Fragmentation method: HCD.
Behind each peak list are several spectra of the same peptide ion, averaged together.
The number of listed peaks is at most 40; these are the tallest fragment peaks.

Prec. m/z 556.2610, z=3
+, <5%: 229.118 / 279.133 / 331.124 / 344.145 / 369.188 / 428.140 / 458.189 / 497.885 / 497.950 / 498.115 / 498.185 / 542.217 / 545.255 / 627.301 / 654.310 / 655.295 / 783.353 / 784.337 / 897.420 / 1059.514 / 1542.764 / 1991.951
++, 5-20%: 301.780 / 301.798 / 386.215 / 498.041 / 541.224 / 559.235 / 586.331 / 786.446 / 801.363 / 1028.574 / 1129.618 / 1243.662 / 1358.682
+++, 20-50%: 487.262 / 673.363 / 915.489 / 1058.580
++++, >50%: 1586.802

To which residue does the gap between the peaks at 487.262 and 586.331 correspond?
Delta = 99.069; match: valine (V) (residue mass 99.068).

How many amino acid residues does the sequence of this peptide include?
Residue count: 14.

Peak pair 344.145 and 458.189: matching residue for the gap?
The peaks are 114.044 apart, matching asparagine (N) with residue mass 114.043.

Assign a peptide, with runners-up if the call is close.
LDDNT[+79.9663]IEISVTPNR (85%) or LDDNTIEIS[+79.9663]VTPNR (10%)
Localization is not certain.

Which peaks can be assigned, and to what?
y8 = 915.49; y6 = 673.36; y4 = 487.26; y7 = 786.45; y3 = 386.22; y9 = 1028.57; b5-H3PO4 = 541.22; y5 = 586.33; b2 = 229.12; b3 = 344.15; b6-H3PO4 = 654.31; b7-H3PO4 = 783.35; b4 = 458.19; y3-NH3 = 369.19

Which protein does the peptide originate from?
Phenylalanine--tRNA ligase beta subunit (pheT, P07395), residues 153 to 166.